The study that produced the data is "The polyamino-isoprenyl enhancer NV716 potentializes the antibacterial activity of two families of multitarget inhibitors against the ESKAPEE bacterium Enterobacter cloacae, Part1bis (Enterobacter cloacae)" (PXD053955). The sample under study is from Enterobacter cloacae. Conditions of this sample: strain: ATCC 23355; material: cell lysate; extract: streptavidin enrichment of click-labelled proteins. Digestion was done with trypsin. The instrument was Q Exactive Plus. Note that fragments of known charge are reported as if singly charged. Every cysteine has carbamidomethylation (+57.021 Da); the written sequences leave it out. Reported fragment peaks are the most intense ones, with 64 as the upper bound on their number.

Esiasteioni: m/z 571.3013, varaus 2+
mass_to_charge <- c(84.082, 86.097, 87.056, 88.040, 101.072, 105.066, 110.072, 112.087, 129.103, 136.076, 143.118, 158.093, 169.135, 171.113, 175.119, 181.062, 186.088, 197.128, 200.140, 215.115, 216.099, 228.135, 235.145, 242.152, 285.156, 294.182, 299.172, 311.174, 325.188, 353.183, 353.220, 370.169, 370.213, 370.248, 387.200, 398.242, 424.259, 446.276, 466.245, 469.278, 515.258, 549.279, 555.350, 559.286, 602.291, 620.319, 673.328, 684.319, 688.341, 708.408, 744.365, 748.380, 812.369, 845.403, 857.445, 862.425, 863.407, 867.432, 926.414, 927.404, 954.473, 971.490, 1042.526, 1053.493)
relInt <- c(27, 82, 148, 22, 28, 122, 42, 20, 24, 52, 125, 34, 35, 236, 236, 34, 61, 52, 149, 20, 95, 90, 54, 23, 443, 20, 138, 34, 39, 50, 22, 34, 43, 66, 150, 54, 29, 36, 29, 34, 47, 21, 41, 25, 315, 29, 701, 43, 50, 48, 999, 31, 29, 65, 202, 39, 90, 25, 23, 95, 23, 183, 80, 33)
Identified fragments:
175.12 → y1 +R
387.20 → y3 +PD
515.26 → y4 +Q
602.29 → y5 +S
673.33 → y6 +A
744.37 → y7 +A
857.45 → y8 +L
971.49 → y9 +N
1042.53 → y10 +A
171.11 → b2 +VA
285.16 → b3 +N
398.24 → b4 +L
469.28 → b5 +A
158.09 → y1-NH3
370.17 → y3-NH3
954.47 → y9-NH3
143.12 → a2
370.25 → a4
186.09 → int(AN)
200.14 → int(NL-CO)
216.10 → int(SQ)
228.14 → int(NL)
299.17 → int(ANL)
86.10 → Imm-L/I
87.06 → Imm-N
88.04 → Imm-D
101.07 → Imm-Q
112.09 → Imm-R-NH3
Best hit: VANLAASQPDR, 0.99
Mods: none
Elemental formula: C47H80N16O17
Share of listed intensity explained: 76%
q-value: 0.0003
Source protein: Glycine--tRNA ligase beta subunit (glyS, A0AB37VI91)